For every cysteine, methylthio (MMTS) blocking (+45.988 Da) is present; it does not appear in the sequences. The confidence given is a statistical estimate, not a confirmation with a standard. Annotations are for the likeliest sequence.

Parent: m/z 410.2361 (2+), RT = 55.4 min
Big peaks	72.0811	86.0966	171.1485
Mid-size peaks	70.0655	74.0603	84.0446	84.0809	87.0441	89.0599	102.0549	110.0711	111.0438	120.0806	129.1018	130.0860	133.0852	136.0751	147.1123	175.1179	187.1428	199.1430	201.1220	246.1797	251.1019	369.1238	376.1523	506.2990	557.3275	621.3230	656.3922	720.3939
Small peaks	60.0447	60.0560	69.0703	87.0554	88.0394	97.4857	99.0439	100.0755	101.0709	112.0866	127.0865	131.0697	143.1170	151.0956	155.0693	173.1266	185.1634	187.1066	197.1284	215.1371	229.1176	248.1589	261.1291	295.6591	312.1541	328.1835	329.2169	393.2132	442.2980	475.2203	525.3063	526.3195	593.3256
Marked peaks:
ion	m/z
y1 +K	147.1123
y2 +V	246.1797
y3 +M[+15.9949]	393.2132
y4 +I	506.2990
y5 +D	621.3230
y6 +V	720.3939
b2 +VV	199.1430
y1-H2O	129.1018
y1-NH3	130.0860
y3-CH4SO	329.2169
y4-CH4SO	442.2980
y5-CH4SO	557.3275
y6-CH4SO	656.3922
a2	171.1485
int DI-CO	201.1220
int DI	229.1176
int VDI	328.1835
int DIM[+15.9949]	376.1523
int VDIM[+15.9949]	475.2203
imm. V	72.0811
imm. K-NH3	84.0809
imm. L/I	86.0966
imm. D	88.0394
Top candidate: VVDIM[+15.9949]VK
Chance of being right: 75%
Competing matches: VVDLM[+15.9949]VK (confidence 20%)

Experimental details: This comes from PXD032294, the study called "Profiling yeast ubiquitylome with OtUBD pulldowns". The sample originates from Saccharomyces cerevisiae. Sample conditions: material: whole cell lysate, affinity pulldown eluate; medium: YPD; time: mid-exponential phase. Digestion of the proteins employed trypsin. Measured on Q Exactive.